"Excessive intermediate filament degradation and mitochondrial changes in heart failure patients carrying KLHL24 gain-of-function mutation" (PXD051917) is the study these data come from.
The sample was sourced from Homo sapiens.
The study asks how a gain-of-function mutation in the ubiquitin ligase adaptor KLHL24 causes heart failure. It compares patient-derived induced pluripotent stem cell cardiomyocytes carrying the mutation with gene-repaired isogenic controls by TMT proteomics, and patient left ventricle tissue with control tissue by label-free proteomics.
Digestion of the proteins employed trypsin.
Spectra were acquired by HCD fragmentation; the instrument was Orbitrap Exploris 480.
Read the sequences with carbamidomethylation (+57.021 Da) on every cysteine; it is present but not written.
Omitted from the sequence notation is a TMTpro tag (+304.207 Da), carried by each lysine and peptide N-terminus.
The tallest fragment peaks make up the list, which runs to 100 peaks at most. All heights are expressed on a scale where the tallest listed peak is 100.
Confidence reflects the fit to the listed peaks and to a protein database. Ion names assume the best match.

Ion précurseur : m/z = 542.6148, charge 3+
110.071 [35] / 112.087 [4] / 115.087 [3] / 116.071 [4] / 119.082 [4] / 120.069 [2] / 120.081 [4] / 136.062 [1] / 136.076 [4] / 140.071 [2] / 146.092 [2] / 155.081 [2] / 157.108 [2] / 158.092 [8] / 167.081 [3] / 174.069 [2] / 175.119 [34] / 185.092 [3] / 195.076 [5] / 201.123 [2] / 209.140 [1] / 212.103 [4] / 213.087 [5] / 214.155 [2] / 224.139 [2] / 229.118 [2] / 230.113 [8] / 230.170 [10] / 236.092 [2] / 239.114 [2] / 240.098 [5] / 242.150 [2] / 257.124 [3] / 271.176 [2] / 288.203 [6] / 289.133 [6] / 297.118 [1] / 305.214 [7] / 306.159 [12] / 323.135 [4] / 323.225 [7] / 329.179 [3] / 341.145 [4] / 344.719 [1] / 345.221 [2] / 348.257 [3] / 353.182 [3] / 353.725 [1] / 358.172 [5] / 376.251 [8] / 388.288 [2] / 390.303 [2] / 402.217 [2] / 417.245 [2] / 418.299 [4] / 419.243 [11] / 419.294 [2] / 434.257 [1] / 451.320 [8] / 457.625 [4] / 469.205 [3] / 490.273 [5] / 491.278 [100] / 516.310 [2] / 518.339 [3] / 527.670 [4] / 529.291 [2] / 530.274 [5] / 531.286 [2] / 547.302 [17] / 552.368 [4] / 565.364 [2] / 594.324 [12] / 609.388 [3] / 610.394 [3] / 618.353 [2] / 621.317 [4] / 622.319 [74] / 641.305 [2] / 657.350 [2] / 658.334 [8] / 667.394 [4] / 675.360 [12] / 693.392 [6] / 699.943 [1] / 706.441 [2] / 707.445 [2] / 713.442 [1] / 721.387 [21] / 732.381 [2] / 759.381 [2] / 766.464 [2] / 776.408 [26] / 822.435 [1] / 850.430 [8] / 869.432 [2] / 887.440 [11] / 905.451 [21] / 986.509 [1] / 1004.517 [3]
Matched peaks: 491.278 is b(2) | 622.319 is b(3) | 175.119 is y(1) | 776.408 is y(6) | 905.451 is y(7) | 721.387 is b(4) | 547.302 is y(4) | 675.360 is y(5) | 306.159 is y(2) | 594.324 is a(3) | 887.440 is y(7)-H2O | 419.243 is y(3) | 376.251 is b(1) | 158.092 is y(1)-NH3 | 658.334 is y(5)-NH3 | 230.113 is internal-TQ | 850.430 is b(5) | 305.214 is whole tag | 289.133 is y(2)-NH3 | 693.392 is a(4) | 530.274 is y(4)-NH3 | 358.172 is internal-TQQ | 112.087 is immonium R-NH3 | 212.103 is internal-TQ-H2O | 1004.517 is y(8) | 257.124 is internal-QQ | 348.257 is a(1) | 214.155 is internal-QL-CO | 529.291 is y(4)-H2O | 402.217 is y(3)-NH3 | 201.123 is internal-VE-CO | 157.108 is y(1)-H2O | 759.381 is y(6)-NH3 | 229.118 is internal-VE | 242.150 is internal-QL | 986.509 is y(8)-H2O | 822.435 is a(5)
Sequences that fit:
1. ADMVETQQLMR (99%)
Modifications: only the fixed ones; Elemental formula: C61[13C]7H117N17[15N]2O22S2; Error: -0.7 ppm; Bonds covered: 10 of 10; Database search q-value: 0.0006; Source protein: EH domain-containing protein 2 (EHD2, Q9NZN4)